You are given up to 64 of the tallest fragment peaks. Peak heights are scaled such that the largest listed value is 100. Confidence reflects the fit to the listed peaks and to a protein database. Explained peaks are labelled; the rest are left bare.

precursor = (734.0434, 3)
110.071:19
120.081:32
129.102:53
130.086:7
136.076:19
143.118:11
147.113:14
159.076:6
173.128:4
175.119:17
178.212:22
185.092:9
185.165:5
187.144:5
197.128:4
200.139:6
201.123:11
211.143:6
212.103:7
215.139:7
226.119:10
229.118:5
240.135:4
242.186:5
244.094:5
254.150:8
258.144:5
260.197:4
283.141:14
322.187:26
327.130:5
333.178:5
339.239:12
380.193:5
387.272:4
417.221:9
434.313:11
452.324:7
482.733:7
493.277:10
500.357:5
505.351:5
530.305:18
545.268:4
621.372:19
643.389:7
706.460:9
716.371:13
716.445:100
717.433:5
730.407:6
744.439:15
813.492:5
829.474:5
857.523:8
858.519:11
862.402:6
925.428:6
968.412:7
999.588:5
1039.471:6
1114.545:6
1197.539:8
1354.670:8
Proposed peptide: unidentified

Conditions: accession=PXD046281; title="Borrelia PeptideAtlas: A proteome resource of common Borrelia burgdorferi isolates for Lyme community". The specimen is from Borreliella burgdorferi. The sample: run type: fraction series; strain: B31-5A4; extract: total proteome, high pH reversed-phase fractionation; fraction: fraction 9.